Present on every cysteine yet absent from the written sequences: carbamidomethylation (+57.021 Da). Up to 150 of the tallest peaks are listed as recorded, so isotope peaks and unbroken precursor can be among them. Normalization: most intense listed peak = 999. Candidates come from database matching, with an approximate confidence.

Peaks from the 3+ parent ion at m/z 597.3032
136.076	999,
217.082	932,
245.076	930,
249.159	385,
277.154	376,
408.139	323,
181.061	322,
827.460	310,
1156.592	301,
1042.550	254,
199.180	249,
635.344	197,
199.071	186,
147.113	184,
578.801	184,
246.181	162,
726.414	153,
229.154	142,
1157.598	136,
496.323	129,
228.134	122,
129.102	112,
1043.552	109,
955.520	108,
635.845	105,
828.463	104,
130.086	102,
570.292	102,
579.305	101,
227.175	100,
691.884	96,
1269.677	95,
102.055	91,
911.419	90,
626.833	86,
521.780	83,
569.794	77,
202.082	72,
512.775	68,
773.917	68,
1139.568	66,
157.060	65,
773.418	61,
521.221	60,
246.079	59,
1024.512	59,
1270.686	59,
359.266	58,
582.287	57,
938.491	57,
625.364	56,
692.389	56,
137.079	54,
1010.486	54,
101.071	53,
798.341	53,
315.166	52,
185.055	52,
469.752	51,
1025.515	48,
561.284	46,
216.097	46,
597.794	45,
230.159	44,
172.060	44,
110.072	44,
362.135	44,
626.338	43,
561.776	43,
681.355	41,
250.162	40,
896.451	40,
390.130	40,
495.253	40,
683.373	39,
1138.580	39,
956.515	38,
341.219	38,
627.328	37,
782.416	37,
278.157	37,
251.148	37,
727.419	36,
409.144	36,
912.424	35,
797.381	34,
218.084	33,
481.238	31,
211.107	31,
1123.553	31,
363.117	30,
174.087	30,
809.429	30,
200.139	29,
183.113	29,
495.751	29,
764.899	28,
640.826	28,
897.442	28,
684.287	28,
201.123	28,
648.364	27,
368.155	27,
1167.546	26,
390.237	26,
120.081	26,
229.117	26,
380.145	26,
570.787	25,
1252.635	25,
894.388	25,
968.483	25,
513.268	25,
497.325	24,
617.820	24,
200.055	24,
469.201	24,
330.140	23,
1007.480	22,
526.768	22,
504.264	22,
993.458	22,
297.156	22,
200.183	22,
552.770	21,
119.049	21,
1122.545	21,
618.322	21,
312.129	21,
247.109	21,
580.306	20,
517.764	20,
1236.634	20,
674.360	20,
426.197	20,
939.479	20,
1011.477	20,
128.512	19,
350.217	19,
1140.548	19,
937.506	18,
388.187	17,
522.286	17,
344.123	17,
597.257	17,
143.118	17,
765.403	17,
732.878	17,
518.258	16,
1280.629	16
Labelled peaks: 147.113 [y1 +K]; 246.181 [y2 +V]; 359.266 [y3 +I]; 496.323 [y4 +H]; 625.364 [y5 +E]; 726.414 [y6 +T]; 827.460 [y7 +T]; 955.520 [y8 +Q]; 1042.550 [y9 +S]; 521.780 [y9^2+]; 1156.592 [y10 +N]; 578.801 [y10^2+]; 1269.677 [y11 +I]; 635.344 [y11^2+]; 691.884 [y12^2+ +L]; 773.418 [y13^2+ +Y]; 245.076 [b2 +DE]; 408.139 [b3 +Y]; 521.221 [b4 +L]; 129.102 [y1-H2O]; 130.086 [y1-NH3]; 229.154 [y2-NH3]; 937.506 [y8-H2O]; 938.491 [y8-NH3]; 469.752 [y8-NH3^2+]; 512.775 [y9-H2O^2+]; 513.268 [y9-NH3^2+]; 1138.580 [y10-H2O]; 1139.568 [y10-NH3]; 569.794 [y10-H2O^2+]; 570.292 [y10-NH3^2+]; 626.338 [y11-H2O^2+]; 626.833 [y11-NH3^2+]; 683.373 [y12-NH3^2+]; 764.899 [y13-NH3^2+]; 390.130 [b3-H2O]; 217.082 [a2]; 380.145 [a3]; 174.087 [int NS-CO]; 199.180 [int LI-CO]; 200.139 [int IN-CO]; 202.082 [int NS]; 216.097 [int SQ]; 227.175 [int LI]; 228.134 [int IN]; 249.159 [int YL-CO]; 251.148 [int HI]; 277.154 [int YL]; 297.156 [int INS-H2O]; 312.129 [int NSQ-H2O]; 315.166 [int INS]; 330.140 [int NSQ]; 341.219 [int LIN]; 350.217 [int HIV]; 368.155 [int TEH]; 390.237 [int YLI]; 469.201 [int TTEH]; 481.238 [int TEHI]; 101.071 [imm(Q)]; 102.055 [imm(E)]; 110.072 [imm(H)]; 136.076 [imm(Y)]; 137.079 [imm(Y) 13C]; 200.183 [int LI-CO 13C]; 218.084 [a2 13C]; 230.159 [y2-NH3 13C]; 246.079 [b2 13C]; 250.162 [int YL-CO 13C]; 278.157 [int YL 13C]; 409.144 [b3 13C]; 497.325 [y4 13C]; 522.286 [y9^2+ 13C]; 579.305 [y10^2+ 13C]; 635.845 [y11^2+ 13C]; 692.389 [y12^2+ 13C]; 727.419 [y6 13C]; 765.403 [y13-NH3^2+ 13C]; 773.917 [y13^2+ 13C]; 828.463 [y7 13C]; 956.515 [y8 13C]; 1043.552 [y9 13C]; 1157.598 [y10 13C]; 1270.686 [y11 13C]
Candidate peptides:
* DEYLINSQTTEHIVK	high
Modifications: none; Calculated monoisotopic mass: 1788.8894 Da; Bonds covered: 13 of 14; Organism: Homo sapiens; Measured neutral mass: 1788.888 Da; Residues whose order the peaks leave open: D1-E2

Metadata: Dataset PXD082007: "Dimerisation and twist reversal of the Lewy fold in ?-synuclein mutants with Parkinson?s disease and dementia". organism=Homo sapiens. Sample conditions: material: brain; extract: sarkosyl-insoluble fraction; method: label-free LC-MS/MS, Q Exactive Plus. The peptides come from proteins digested with trypsin. Fragment ions were generated by HCD.